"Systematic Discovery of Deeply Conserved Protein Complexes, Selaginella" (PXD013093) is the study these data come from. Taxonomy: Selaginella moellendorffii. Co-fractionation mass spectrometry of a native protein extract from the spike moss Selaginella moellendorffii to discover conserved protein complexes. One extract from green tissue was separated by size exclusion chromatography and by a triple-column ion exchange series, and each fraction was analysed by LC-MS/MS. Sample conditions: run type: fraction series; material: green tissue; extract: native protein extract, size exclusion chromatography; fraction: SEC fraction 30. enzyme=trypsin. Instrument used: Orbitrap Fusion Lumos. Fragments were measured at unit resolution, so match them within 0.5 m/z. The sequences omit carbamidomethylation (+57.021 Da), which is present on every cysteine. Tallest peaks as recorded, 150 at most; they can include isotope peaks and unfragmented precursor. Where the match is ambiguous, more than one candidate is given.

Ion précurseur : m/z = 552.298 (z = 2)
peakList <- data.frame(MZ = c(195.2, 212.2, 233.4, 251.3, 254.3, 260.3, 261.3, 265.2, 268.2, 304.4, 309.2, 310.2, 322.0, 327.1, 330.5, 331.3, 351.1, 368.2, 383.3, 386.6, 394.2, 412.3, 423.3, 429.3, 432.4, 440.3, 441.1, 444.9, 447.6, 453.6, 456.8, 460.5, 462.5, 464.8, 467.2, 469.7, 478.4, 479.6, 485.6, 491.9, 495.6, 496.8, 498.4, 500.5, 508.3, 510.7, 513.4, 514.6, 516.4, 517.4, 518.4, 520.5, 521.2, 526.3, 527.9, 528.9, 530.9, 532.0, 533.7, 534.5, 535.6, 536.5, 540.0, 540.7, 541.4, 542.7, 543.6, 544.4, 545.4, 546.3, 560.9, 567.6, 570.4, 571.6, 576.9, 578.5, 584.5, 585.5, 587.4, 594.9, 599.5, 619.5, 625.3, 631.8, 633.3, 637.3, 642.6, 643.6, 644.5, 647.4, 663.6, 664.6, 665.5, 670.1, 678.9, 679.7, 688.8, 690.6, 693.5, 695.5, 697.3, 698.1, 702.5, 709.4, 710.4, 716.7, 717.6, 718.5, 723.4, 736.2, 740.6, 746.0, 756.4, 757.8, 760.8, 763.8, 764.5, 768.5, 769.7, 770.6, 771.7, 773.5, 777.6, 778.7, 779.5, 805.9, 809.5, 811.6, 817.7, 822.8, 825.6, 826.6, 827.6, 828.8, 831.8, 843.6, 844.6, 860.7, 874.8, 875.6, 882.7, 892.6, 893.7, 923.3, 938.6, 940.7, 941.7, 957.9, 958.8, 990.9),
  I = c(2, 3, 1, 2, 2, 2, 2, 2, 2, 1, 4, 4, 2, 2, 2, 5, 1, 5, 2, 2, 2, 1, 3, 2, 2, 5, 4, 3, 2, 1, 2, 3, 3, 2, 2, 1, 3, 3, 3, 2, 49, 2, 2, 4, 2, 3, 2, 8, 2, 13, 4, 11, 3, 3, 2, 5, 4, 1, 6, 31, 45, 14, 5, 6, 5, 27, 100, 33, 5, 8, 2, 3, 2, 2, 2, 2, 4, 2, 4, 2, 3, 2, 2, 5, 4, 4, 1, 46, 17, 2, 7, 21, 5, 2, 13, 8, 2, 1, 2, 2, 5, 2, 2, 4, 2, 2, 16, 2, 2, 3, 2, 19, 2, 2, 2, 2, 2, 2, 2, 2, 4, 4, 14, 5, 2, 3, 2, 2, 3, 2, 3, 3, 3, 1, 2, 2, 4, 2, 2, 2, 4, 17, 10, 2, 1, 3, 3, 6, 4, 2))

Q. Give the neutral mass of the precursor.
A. 1102.581 Da, obtained as 2 × (m/z − 1.00728).

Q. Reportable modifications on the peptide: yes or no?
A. Negative.

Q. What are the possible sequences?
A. NPDLFWALK
Confidence: firm, 99%

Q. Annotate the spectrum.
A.
331.3	y3
517.4	y4
664.6	y5
777.6	y6
892.6	y7
495.6	y8^2
212.2	b2
440.3	b4
587.4	b5
773.5	b6
844.6	b7
309.2	b3-H2O
310.2	b3-NH3
423.3	b4-NH3
826.6	b7-H2O
543.6	precursor-H2O^2
518.4	y4 13C
665.5	y5 13C
778.7	y6 13C
893.7	y7 13C

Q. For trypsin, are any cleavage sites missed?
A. No, none.